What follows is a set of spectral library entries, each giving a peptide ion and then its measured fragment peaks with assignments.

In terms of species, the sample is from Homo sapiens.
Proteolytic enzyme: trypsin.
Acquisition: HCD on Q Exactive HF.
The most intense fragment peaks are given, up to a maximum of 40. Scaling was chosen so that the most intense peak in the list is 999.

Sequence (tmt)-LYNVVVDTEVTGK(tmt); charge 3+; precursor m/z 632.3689
110.072 252
120.081 145
136.076 94 Y immonium
173.150 69
183.149 73
186.087 59
199.071 131 int. DT-18
201.123 79 int. VT
211.144 58
215.103 56 int. VD
217.082 62 int. DT
230.170 797 tag ion
230.177 289
231.098 60 int. TE
298.140 113
308.179 93
315.259 58 a1
328.114 72
343.254 158 b1
359.220 59
376.275 666 y1
384.297 97
433.297 590 y2
447.313 290
506.287 93
506.318 176 b2
518.352 127
528.336 61
534.345 685 y3
592.366 86 a3
596.449 57
614.385 62
615.369 334
620.361 993 b3
643.346 56
691.434 271 a4
719.429 999 b4
818.498 566 b5
917.566 77 b6
1032.593 99 b7
Confidence: very high, 99%

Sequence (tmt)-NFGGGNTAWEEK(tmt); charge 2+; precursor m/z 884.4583
159.092 75 W immonium
173.150 121
176.160 53
186.153 106
188.160 47
230.170 999 tag ion
230.176 83
248.181 57
273.212 46
316.218 148 a1
344.213 409 b1
345.197 53
376.275 313 y1
463.286 201 a2
491.282 158 b2
505.318 212 y2
548.303 108 b3
605.325 77 b4
634.361 153 y3
662.345 79 b5
748.394 53 a6
776.389 191 b6
820.440 213 y4
833.410 55
849.442 93 a7
859.428 48 b7-18
875.943 46 precursor-17^2
877.435 141 b7
891.477 118 y5
920.479 71 a8
930.463 47 b8-18
948.474 183 b8
992.527 54 y6
1106.561 69 y7
1134.551 49 b9
1263.595 71 b10
1277.633 67 y10
1392.638 42 b11
1595.769 42
1613.786 126
Confidence: very high, 99%

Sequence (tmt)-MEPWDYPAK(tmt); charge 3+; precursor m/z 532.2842
110.072 37
119.049 129
120.081 30
132.081 21
136.076 999 Y immonium
141.102 98 int. PA-28
159.092 191 W immonium
169.097 34 int. PA
173.150 49
176.160 22
186.153 31
188.160 24
230.170 513 tag ion
230.177 56
248.181 22
251.103 31
256.144 26 int. PW-28
272.686 191 y3^2
284.139 34 int. PW
333.216 156 a1
361.211 325 b1
364.194 38
373.199 29
376.276 526 y1
384.297 27
399.167 62 int. PWD
447.313 695 y2
457.298 22
462.258 225 a2
472.242 23 b2-18
490.253 646 b2
542.352 25
544.366 565 y3
587.306 140 b3
707.428 35 y4
745.390 61 a4
759.354 63
773.385 40 b4
816.427 29
888.412 371 b5
Confidence: very high, 99%

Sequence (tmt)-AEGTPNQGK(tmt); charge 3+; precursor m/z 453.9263
167.081 134
176.159 50
184.108 74 int. PN-28
188.160 54
208.679 86
212.103 346 int. PN
229.129 69
230.170 840 tag ion
262.655 77
271.660 143
272.176 114
273.212 187 a1
301.207 432 b1
320.187 196
320.684 118
323.135 63
369.703 88
376.276 421 y1
402.255 198 a2
430.250 616 b2
432.294 51
433.297 999 y2
459.276 98 a3
469.260 47 b3-18
487.271 939 b3
516.298 85
542.314 96
544.293 293
544.329 323 y3-17
560.324 769 a4
561.356 241 y3
570.308 361 b4-18
588.319 720 b4
641.345 435
658.372 120 y4-17
669.339 63
675.398 138 y4
686.367 51
738.398 94
799.414 61 b6
Confidence: very high, 99%

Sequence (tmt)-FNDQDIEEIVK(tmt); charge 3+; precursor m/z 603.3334
110.072 55
120.081 64 F immonium
136.076 31
175.119 28
197.128 32
201.123 76
215.139 60 int. IE-28
230.170 290 tag ion
230.176 41
231.098 32 int. EE-28
241.082 86 int. EE-18
243.134 40 int. IE
244.093 34 int. DQ
259.092 75 int. EE
303.658 30
342.093 33
349.243 36 a1
362.168 30
376.166 76
376.276 655 y1
377.239 115 b1
475.344 653 y2
491.282 140 b2
529.318 28
588.428 169 y3
589.280 26 b3-17
606.309 346 b3
623.335 51
699.459 36 y4-18
717.470 100 y4
734.367 85 b4
777.411 43
832.368 58 b5-17
846.513 62 y5
848.390 48
849.394 999 b5
934.483 29 a6
962.477 77 b6
1091.521 91 b7
1220.564 58 b8
Confidence: very high, 99%

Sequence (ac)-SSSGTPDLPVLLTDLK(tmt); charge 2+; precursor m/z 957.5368
157.061 66
159.076 128 int. GT
169.134 319 int. PV-28
181.061 75
185.092 115 int. PD-28
197.128 392 int. PV
199.071 233 b2-18
200.103 64
213.087 895 int. PD
214.082 177
230.170 341 tag ion
246.108 94 int. SGT
250.082 100
258.108 91
268.093 249
286.103 340 b3-18
298.176 113
307.104 111
310.212 337 int. LPV
325.114 155
326.171 238 int. PDL
333.140 76 a4
343.125 451 b4-18
344.182 76
353.145 104
361.135 109 b4
376.276 484 y1
416.177 81
423.296 64 int. LPVL
462.183 101 b5
489.360 999 y2
494.297 69
522.292 89 int. PDLPV
604.387 246 y3
656.251 129 b7-18
705.434 537 y4
818.518 450 y5
931.602 327 y6
1127.723 461 y8
1452.884 65 y11
Confidence: very high, 99%